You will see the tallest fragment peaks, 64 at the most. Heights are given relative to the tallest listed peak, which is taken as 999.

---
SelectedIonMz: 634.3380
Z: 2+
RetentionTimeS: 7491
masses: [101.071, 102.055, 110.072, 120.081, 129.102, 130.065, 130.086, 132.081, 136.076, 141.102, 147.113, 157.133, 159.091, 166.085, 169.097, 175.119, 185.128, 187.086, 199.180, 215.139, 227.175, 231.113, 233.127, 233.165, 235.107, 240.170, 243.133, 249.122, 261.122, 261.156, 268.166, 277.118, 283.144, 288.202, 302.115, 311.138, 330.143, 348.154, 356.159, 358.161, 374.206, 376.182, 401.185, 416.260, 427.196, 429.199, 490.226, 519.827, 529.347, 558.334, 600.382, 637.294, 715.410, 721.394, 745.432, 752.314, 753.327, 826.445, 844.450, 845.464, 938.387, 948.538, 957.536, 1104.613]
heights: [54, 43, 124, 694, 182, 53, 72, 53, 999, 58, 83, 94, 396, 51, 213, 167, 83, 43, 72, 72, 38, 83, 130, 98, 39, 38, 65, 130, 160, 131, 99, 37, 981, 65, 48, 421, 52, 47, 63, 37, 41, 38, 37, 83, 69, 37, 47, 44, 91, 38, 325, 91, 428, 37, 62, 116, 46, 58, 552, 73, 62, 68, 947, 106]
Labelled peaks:
- 175.119: y1 +R
- 288.202: y2 +L
- 416.260: y3 +Q
- 529.347: y4 +L
- 600.382: y5 +A
- 715.410: y6 +D
- 844.450: y7 +E
- 957.536: y8 +L
- 1104.613: y9 +F
- 311.138: b2 +YF
- 826.445: y7-H2O
- 283.144: a2
- 157.133: internal-AL-CO
- 185.128: internal-AL
- 215.139: internal-LE-CO
- 243.133: internal-LE
- 358.161: internal-LED
- 429.199: internal-LEDA
- 101.071: Imm-Q
- 102.055: Imm-E
- 120.081: Imm-F
- 136.076: Imm-Y
Suggested sequence: YFLEDALQLR (high)
Mods: none | Precursor mass error: +0.5 ppm | Intensity explained: 65% | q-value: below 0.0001 | Measured neutral mass: 1266.661 Da | Order taken from the database: none

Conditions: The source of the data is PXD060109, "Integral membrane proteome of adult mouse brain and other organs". The biological source of the sample is Mus musculus. Sample conditions: genotype: wild type; material: spleen; extract: integral membrane fraction (carbonate-extracted); time: adult. Protein digestion was performed with trypsin.